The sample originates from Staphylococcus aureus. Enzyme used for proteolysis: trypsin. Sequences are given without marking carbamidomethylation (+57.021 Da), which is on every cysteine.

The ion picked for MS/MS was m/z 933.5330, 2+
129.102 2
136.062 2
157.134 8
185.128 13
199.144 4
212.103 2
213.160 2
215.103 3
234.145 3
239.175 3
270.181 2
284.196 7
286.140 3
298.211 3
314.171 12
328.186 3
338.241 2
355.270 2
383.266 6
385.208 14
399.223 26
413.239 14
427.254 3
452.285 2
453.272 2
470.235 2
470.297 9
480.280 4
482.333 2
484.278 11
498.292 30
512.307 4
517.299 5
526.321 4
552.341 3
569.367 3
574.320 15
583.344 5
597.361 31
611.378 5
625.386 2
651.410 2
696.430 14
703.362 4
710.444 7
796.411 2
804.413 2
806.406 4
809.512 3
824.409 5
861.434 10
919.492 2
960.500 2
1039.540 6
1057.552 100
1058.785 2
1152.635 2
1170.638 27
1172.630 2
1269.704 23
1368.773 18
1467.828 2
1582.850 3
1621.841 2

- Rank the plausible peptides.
  AIVDVVVIPVGTEGPSVSK
Conf.: 99%
Lower-ranked matches: none

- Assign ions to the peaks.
  129.102 = y1-H2O | 157.134 = a2 | 185.128 = b2 | 199.144 = int(VV) | 213.160 = int(IV) | 215.103 = int(VD) | 234.145 = y2 | 284.196 = b3 | 298.211 = int(VVV) | 314.171 = int(VDV) | 328.186 = int(IVD) | 399.223 = b4 | 413.239 = int(VDVV) | 427.254 = int(IVDV) | 470.297 = a5 | 480.280 = b5-H2O | 498.292 = b5 | 517.299 = y5 | 569.367 = a6 | 574.320 = y6 | 597.361 = b6 | 696.430 = b7 | 703.362 = y7 | 804.413 = y8 | 809.512 = b8 | 861.434 = y9 | 960.500 = y10 | 1039.540 = y11-H2O | 1057.552 = y11 | 1152.635 = y12-H2O | 1170.638 = y12 | 1269.704 = y13 | 1368.773 = y14

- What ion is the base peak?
  The ion y11 accounts for m/z 1057.552: the last 11 residues (PVGTEGPSVSK), charge 1+.